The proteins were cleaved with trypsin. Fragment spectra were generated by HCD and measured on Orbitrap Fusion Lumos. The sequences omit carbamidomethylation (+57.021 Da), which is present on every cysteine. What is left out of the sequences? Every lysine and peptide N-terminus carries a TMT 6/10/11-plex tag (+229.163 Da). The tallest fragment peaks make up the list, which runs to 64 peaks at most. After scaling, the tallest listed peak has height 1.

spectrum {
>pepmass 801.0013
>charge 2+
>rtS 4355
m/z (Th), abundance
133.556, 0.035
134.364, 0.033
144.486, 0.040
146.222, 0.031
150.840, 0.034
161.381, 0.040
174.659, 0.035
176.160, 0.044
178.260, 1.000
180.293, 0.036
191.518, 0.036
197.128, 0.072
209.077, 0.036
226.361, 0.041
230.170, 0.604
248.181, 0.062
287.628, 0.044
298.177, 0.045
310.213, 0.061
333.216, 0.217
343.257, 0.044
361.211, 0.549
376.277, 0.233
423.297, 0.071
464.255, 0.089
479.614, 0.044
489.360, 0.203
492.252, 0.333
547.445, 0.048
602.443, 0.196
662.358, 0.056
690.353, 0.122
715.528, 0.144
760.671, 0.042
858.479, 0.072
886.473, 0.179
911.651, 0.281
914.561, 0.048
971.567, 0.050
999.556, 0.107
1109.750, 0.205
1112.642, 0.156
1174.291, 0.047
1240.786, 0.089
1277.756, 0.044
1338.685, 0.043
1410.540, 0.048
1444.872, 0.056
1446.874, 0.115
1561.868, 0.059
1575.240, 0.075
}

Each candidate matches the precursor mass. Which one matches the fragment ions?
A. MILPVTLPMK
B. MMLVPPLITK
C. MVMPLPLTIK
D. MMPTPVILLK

MMPTPVILLK, listed as D. Series b and y, matched ions: 3 for A, 5 for B, 5 for C and 13 for D.

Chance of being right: 0.99
Fragment matches:
- tag ion, 230.170
- b1, 361.211
- b2, 492.252
- y6, 911.651
- y1, 376.277
- a1, 333.216
- y8, 1109.750
- y2, 489.360
- y3, 602.443
- b6, 886.473
- b8, 1112.642
- y4, 715.528
- b4, 690.353
- b7, 999.556
- y9, 1240.786
- a2, 464.255
- a6, 858.479
- PV internal, 197.128
- PVIL internal, 423.297
- PVI internal, 310.213
- a4, 662.358
- a7, 971.567
- TPV internal, 298.177